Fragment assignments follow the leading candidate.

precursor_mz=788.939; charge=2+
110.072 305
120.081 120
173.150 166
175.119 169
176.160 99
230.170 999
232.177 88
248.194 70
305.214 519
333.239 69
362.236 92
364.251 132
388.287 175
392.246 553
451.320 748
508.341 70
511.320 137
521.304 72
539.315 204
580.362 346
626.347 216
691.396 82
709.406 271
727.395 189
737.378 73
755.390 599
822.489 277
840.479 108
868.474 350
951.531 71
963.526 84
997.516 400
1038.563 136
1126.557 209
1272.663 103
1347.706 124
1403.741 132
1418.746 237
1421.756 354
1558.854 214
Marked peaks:
y1 +K(+304.21): 451.320
y2 +E: 580.362
y3 +E: 709.406
y4 +L: 822.489
y5 +E: 951.531
y6 +S: 1038.563
b1 +(+304.21)-S: 392.246
b2 +F: 539.315
b3 +S: 626.347
b4 +E: 755.390
b5 +L: 868.474
b6 +E: 997.516
b7 +E: 1126.557
y3-H2O: 691.396
b2-H2O: 521.304
b4-H2O: 737.378
a1: 364.251
a2: 511.320
a4: 727.395
a5: 840.479
imm. F: 120.081
cleaved tag: 305.214
Candidate sequences:
1. (+304.21)-SFSELEEK(+304.21) [0.99]
Molecular formula: C58[13C]14H115N11[15N]4O23; Matched intensity: 62%; Bonds covered: 7 of 7; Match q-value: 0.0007; From protein: Serine/threonine-protein kinase ULK3 (ULK3, Q6PHR2); Position in protein: 217-224; Organism: Homo sapiens; Observed mass: 1575.863 Da; Residues the ladder does not order: none

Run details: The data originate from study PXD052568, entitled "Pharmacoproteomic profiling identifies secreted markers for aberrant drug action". Organism(s): Homo sapiens. Secretome or cell samples prepared by SP3 with trypsin/LysC digestion, TMT or TMTpro labelling, and high-pH reversed-phase fractionation. Nano-LC C18 (50 cm) separation, data-dependent HCD on Q Exactive or Orbitrap Fusion Lumos. Conditions of this sample: strain: HepaRG. The peptides come from proteins digested with trypsin.